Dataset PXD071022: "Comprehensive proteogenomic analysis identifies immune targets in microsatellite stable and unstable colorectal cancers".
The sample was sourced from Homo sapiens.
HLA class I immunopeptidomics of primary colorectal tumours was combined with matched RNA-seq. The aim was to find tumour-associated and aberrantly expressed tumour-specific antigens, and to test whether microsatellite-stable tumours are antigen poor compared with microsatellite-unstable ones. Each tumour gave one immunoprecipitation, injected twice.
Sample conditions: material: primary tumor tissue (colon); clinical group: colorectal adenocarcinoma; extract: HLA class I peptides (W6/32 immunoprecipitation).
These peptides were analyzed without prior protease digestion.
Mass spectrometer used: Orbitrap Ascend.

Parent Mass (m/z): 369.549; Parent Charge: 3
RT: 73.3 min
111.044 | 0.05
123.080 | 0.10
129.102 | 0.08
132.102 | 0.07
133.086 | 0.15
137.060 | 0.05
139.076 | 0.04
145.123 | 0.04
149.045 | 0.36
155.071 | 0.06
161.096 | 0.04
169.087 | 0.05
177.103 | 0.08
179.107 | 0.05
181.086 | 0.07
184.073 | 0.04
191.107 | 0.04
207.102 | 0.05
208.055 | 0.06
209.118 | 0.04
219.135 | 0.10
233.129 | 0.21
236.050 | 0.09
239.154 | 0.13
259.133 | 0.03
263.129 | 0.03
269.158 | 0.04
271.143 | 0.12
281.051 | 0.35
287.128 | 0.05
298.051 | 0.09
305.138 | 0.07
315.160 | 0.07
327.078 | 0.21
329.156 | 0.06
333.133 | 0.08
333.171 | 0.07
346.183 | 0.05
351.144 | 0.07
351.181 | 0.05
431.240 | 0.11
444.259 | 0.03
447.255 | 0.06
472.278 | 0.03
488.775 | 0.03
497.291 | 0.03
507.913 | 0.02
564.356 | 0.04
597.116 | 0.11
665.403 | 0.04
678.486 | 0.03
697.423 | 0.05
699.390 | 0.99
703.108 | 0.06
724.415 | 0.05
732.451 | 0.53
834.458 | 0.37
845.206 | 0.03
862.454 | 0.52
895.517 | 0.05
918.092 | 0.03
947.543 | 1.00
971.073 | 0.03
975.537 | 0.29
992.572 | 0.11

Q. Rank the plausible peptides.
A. GRDITRYLI
Match confidence: 0.99

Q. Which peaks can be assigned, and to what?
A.
* 132.102 = y1+
* 564.356 = y4+
* 665.403 = y5+
* 447.255 = y7++
* 329.156 = b3+
* 699.390 = b6+
* 862.454 = b7+
* 975.537 = b8+
* 834.458 = a7+
* 947.543 = a8+

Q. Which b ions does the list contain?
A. b3, b6, b7 and b8.

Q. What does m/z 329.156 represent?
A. m/z: 329.156 | Ion: b3+ | Description: the first 3 residues (GRD), charge 1+

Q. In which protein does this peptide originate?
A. Actin-related protein 2 (ACTR2, P61160), residues 186 to 194.